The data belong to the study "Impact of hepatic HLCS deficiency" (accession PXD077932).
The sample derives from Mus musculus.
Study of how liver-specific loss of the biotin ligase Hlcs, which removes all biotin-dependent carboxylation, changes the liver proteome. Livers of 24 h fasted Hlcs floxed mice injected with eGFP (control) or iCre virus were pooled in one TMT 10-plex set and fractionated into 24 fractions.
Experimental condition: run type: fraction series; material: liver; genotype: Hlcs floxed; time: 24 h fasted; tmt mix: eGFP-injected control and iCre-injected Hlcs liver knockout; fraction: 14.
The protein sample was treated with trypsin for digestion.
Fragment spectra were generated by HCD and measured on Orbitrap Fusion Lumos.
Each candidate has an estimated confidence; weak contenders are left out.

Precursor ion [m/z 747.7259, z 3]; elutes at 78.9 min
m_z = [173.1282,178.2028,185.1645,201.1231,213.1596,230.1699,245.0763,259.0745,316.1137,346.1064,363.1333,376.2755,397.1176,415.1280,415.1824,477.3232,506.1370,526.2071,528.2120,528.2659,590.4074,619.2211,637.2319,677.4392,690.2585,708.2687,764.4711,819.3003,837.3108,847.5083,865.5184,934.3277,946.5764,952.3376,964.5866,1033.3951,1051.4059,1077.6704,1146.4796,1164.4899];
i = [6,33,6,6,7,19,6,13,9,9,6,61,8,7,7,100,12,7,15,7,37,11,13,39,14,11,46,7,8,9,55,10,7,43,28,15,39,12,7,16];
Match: EM[+15.9949]SC[+57.0215]IAEDVIIVTSSLTK[+229.1629]
Confidence in the match: 99%
Monoisotopic mass: 2240.1483 Da
Error: +3.4 ppm
Share of listed intensity explained: 89%
Backbone bonds with an ion: 13 of 17
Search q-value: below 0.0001
From protein: Coatomer subunit gamma-1 (Copg1, Q9QZE5)
Protein positions: 94-111
Taxon: Mus musculus
Residues the ladder does not order: E1-I5
Explained peaks:
  477.3232 y2
  376.2755 y1
  865.5184 y6
  764.4711 y5
  952.3376 b8
  677.4392 y4
  1051.4059 b9
  590.4074 y3
  964.5866 y7
  230.1699 tag ion
  1164.4899 b10
  1033.3951 b9-H2O
  690.2585 b6-H2O
  637.2319 b5
  259.0745 b2-H2O
  506.1370 b4-H2O
  1077.6704 y8
  708.2687 b6
  619.2211 b5-H2O
  934.3277 b8-H2O
  847.5083 y6-H2O
  346.1064 b3-H2O
  316.1137 int. AED
  837.3108 b7
  819.3003 b7-H2O
  213.1596 int. VI
  946.5764 y7-H2O
  415.1824 int. AEDV
  1146.4796 b10-H2O
  173.1282 int. VT-CO
  201.1231 int. VT
  245.0763 int. ED
  185.1645 int. VI-CO